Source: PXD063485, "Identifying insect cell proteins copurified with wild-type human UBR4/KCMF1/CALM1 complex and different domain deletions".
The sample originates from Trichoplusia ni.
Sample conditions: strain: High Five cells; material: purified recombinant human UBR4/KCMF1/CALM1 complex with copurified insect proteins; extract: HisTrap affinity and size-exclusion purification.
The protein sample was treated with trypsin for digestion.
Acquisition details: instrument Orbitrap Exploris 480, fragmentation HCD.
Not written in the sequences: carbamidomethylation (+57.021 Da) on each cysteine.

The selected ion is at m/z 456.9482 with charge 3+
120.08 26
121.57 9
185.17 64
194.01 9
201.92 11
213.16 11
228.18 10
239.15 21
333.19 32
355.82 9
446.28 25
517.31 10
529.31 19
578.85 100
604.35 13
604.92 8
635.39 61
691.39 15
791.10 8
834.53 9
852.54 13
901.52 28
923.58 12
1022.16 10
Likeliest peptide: VLVRPLSSALTGR [almost certain]
Molecular formula: C60H109N19O17
Error: -1.5 ppm
Intensity explained: 77%
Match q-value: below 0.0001
From protein: Cullin-2 (LOC113502276, A0A7E5WGP3)
Protein's organism: Trichoplusia ni
Order not fixed by the main ion series: P5-L6, T11-R13
Fragment ions: 333.19 y3 | 446.28 y4 | 517.31 y5 | 604.35 y6 | 691.39 y7 | 901.52 y9 | 529.31 y10(2+) | 578.85 y11(2+) | 635.39 y12(2+) | 213.16 b2 | 852.54 b8 | 923.58 b9 | 834.53 b8-18 | 185.17 a2